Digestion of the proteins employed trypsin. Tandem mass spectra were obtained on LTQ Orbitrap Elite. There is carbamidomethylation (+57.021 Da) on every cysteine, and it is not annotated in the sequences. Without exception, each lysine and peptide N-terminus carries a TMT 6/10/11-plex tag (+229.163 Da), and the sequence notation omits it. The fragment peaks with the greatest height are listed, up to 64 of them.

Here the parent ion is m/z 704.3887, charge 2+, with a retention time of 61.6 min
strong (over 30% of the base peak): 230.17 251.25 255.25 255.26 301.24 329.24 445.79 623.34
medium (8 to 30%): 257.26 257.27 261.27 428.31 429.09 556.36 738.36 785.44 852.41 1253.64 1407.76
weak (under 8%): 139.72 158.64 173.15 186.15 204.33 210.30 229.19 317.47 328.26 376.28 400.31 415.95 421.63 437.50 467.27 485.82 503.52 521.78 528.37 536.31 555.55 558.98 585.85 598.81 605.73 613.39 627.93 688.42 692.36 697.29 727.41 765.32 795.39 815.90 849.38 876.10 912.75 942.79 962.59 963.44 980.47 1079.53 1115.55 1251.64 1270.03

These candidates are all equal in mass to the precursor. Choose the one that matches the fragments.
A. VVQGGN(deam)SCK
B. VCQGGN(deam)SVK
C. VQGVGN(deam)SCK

The answer is A.

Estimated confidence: 99%
Ion assignments:
y1: 376.28
y2: 536.31
y3: 623.34
y4: 738.36
y5: 795.39
y6: 852.41
y7: 980.47
y8: 1079.53
b1: 329.24
b2: 428.31
b3: 556.36
b4: 613.39
b6: 785.44
y7-17: 963.44
a1: 301.24
a2: 400.31
a3: 528.37
prec: 1407.76
whole tag: 230.17